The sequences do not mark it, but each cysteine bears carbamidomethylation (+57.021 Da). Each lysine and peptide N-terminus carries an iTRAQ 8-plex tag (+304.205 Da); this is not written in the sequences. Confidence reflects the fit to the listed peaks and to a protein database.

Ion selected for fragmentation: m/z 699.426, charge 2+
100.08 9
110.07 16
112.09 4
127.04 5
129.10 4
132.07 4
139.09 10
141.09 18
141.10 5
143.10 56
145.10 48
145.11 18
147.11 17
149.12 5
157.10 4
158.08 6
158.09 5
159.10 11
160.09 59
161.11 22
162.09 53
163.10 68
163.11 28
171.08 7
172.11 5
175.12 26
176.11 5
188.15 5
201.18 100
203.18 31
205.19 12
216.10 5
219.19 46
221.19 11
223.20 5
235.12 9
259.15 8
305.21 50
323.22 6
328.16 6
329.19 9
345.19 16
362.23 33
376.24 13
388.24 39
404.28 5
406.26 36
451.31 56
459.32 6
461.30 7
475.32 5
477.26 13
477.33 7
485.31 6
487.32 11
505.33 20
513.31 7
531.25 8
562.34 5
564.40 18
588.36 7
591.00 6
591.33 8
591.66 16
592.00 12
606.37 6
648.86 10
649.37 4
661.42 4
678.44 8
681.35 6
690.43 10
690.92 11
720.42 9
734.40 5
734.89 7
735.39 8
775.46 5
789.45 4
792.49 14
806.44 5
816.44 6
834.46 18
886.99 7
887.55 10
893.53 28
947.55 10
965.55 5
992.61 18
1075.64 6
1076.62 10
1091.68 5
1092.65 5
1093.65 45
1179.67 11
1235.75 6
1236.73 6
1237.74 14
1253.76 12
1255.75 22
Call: TVTNNLK
Chance of being right: 0.90
Alternatives: n/a
Calculated monoisotopic mass: 1396.8499 Da
Matched intensity: 20%
Source protein: Tropomyosin alpha-1 chain (TPM1, P09493)
Residues: 199-205
Taxon: Homo sapiens
Precursor neutral mass: 1396.837 Da
Order taken from the database: none
Identified fragments:
b1	406.26
y1	451.31
a2	477.33
b2-H2O	487.32
b2	505.33
y2	564.40
b3-H2O	588.36
b3	606.37
y3-NH3	661.42
y3	678.44
p-H2O^2+	690.43
p-NH3^2+	690.92
b4	720.42
y4-NH3	775.46
y4	792.49
b5-H2O	816.44
b5	834.46
y5	893.53
b6	947.55
y6	992.61

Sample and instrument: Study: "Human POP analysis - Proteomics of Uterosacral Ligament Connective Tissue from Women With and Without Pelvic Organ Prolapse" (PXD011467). The sample originates from Homo sapiens. Conditions of this sample: material: uterosacral ligament connective tissue. Proteins were cut into peptides with trypsin. Mass spectrometer used: Q Exactive.